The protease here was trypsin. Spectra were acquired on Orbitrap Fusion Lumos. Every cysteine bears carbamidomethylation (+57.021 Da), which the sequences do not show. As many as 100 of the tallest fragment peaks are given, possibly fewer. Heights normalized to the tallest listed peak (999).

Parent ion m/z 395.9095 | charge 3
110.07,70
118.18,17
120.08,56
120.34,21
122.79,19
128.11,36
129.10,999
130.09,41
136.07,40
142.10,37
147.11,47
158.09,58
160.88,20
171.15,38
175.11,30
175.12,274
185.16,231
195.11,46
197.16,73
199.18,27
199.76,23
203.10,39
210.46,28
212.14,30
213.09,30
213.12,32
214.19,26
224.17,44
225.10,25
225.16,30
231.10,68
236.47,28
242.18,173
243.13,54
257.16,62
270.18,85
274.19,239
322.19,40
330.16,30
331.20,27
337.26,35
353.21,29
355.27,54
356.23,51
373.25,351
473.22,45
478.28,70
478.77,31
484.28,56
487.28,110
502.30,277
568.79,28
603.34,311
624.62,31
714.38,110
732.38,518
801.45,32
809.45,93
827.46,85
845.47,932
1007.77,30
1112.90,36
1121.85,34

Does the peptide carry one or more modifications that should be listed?
No modification to report.

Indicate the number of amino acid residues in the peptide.
10 residues.

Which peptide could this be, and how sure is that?
VLKLETEVVR (near certain)

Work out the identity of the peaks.
m/z 175.12: y(1)
m/z 274.19: y(2)
m/z 373.25: y(3)
m/z 502.30: y(4)
m/z 603.34: y(5)
m/z 732.38: y(6)
m/z 845.47: y(7)
m/z 487.28: y(8)^2+
m/z 158.09: y(1)-17
m/z 257.16: y(2)-17
m/z 356.23: y(3)-17
m/z 484.28: y(4)-18
m/z 714.38: y(6)-18
m/z 827.46: y(7)-18
m/z 478.28: y(8)-18^2+
m/z 478.77: y(8)-17^2+
m/z 185.16: a(2)
m/z 203.10: ET-28 internal
m/z 213.09: ET-18 internal
m/z 214.19: LK-28 internal
m/z 231.10: ET internal
m/z 242.18: LK internal
m/z 243.13: LE internal
m/z 330.16: TEV internal
m/z 355.27: LKL internal
m/z 473.22: LETE internal

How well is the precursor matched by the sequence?
Theory gives m/z 395.9116; the error is then -5.2 ppm.

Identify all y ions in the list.
y1, y2, y3, y4, y5, y6, y7 and y8.

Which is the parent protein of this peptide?
Uncharacterized protein (Fjoh_0040, A5FNY5), residues 50 to 59.